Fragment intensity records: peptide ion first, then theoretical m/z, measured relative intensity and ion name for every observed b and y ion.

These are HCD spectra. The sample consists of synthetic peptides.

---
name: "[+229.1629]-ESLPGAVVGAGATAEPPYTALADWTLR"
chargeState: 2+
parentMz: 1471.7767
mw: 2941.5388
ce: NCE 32
x: [175.1190, 288.2030, 359.2128, 389.2507, 446.2448, 559.3289, 575.3300, 656.3817, 690.3569, 713.4031, 761.3940, 784.4402, 874.4781, 883.5087, 945.5153, 982.5771, 1039.5985, 1046.5629, 1110.6356, 1167.6571, 1192.6158, 1209.6262, 1238.6942, 1249.1580, 1306.6790, 1339.7419, 1403.7318, 1410.7791, 1532.7744, 1539.8217, 1603.8115, 1704.8591, 1832.9177, 1960.9763]
abundance: [11, 4, 18, 5, 39, 100, 58, 5, 7, 9, 7, 34, 6, 47, 7, 39, 13, 5, 16, 6, 8, 2, 8, 2, 4, 6, 68, 6, 7, 28, 4, 4, 5, 4]
annotation: ["y1", "y2", "b1", "y3", "b2", "b3", "y4", "b4", "y5", "b5", "y6", "b6", "y7", "b7", "y8", "b8", "b9", "y9", "b10", "b11", "y24²⁺", "y10", "b12", "y25²⁺", "y11", "b13", "y12", "b14", "y13", "b15", "y14", "y15", "y17", "y19"]

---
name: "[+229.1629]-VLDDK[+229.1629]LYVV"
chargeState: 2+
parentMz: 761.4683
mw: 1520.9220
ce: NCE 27
x: [329.2386, 442.3227, 515.3209, 557.3496, 571.8629, 653.3946, 672.3766, 702.9288, 850.5599, 965.5869, 1080.6139, 1193.6979]
abundance: [20, 7, 7, 25, 23, 69, 24, 100, 16, 11, 3, 6]
annotation: ["b1", "b2", "b5²⁺", "b3", "b6²⁺", "b7²⁺", "b4", "b8²⁺", "y5", "y6", "y7", "y8"]

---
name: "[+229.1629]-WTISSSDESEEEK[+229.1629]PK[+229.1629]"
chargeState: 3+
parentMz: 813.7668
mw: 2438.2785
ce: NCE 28
x: [376.2757, 415.7968, 416.2495, 473.3285, 480.3181, 517.2972, 544.8394, 609.3607, 630.3813, 652.8768, 717.4133, 818.4276, 830.5864, 861.9435, 905.4595, 959.6290, 962.0016, 983.9860, 1006.5043, 1012.5255]
abundance: [17, 70, 40, 100, 39, 26, 31, 14, 24, 46, 66, 9, 10, 19, 40, 11, 22, 48, 28, 55]
annotation: ["y1", "y3²⁺", "b1", "y2", "y4²⁺", "b2", "y5²⁺", "y6²⁺", "b3", "y7²⁺", "b4", "y10²⁺", "y3", "y11²⁺", "y12²⁺", "y4", "y13²⁺", "b13²⁺", "b7", "y14²⁺"]

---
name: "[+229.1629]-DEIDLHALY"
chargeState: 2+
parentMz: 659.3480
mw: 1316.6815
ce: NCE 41
x: [182.0812, 345.1971, 474.2397, 476.7505, 587.3238, 702.3508, 815.4348]
abundance: [1, 6, 13, 5, 6, 100, 38]
annotation: ["y1", "b1", "b2", "b6²⁺", "b3", "b4", "b5"]

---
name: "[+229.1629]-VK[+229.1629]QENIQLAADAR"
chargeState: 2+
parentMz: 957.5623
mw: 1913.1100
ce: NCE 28
x: [175.1190, 246.1561, 329.2386, 361.1830, 432.2201, 503.2572, 616.3413, 649.8953, 686.4965, 706.4373, 741.9559, 744.3999, 777.4744, 793.4466, 814.5551, 834.9879, 870.5065, 943.5977, 971.5269, 1057.6406, 1100.5695, 1170.7247, 1228.6281, 1298.7832, 1411.8673, 1585.8860, 1668.9685]
abundance: [8, 100, 6, 3, 2, 3, 2, 2, 5, 4, 5, 2, 3, 8, 3, 6, 6, 6, 4, 1, 1, 2, 3, 1, 1, 2, 13]
annotation: ["y1", "y2", "b1", "y3", "y4", "y5", "y6", "b7²⁺", "b2", "b8²⁺", "b9²⁺", "y7", "b10²⁺", "y12²⁺", "b3", "b11²⁺", "b12²⁺", "b4", "y9", "b5", "y10", "b6", "y11", "b7", "b8", "y12", "b11"]

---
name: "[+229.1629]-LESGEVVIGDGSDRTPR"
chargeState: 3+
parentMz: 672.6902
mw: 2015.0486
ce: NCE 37
x: [175.1190, 265.1639, 272.1717, 322.6774, 343.2543, 373.2194, 394.7041, 452.2176, 472.2969, 480.7283, 529.3205, 537.2703, 559.3289, 586.8046, 616.3503, 636.3387, 644.3475, 729.3708, 745.3929, 772.8868, 788.4009, 822.4255, 837.4081, 844.4614, 872.9494, 903.4279, 921.4758, 943.5298, 960.4493, 1073.5334, 1172.6018, 1228.6622, 1487.7427]
abundance: [16, 41, 9, 2, 10, 7, 100, 4, 12, 3, 9, 6, 6, 4, 10, 8, 2, 4, 67, 9, 9, 3, 10, 64, 1, 2, 6, 18, 4, 3, 1, 15, 3]
annotation: ["y1", "y4²⁺", "y2", "y5²⁺", "b1", "y3", "y7²⁺", "y8²⁺", "b2", "y9²⁺", "y4", "y10²⁺", "b3", "y11²⁺", "b4", "y12²⁺", "y5", "y14²⁺", "b5", "y15²⁺", "y7", "b14²⁺", "y16²⁺", "b6", "b15²⁺", "y8", "b16²⁺", "b7", "y9", "y10", "y11", "b10", "b13"]

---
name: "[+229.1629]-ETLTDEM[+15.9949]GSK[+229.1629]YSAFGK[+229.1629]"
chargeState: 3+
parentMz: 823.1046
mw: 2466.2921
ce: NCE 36
x: [359.2128, 376.2757, 433.2972, 460.2605, 573.3445, 580.3656, 629.8817, 651.4027, 673.3976, 674.3922, 701.9084, 738.4348, 775.4261, 783.9079, 789.4192, 839.9474, 897.4608, 901.4981, 908.9556, 918.4617, 944.4741, 947.9847, 1004.5267, 1018.0084, 1046.5190, 1055.0505, 1065.4972, 1258.7560, 1402.8094]
abundance: [65, 33, 46, 44, 33, 41, 24, 36, 13, 21, 35, 59, 6, 7, 100, 11, 4, 43, 4, 30, 7, 7, 5, 2, 8, 7, 4, 3, 5]
annotation: ["b1", "y1", "y2", "b2", "b3", "y3", "y7²⁺", "y4", "y8²⁺", "b4", "y9²⁺", "y5", "y10²⁺", "b10²⁺", "b5", "y11²⁺", "y12²⁺", "y6", "b12²⁺", "b6", "b13²⁺", "y13²⁺", "y14²⁺", "b14²⁺", "b15²⁺", "y15²⁺", "b7", "y7", "y9"]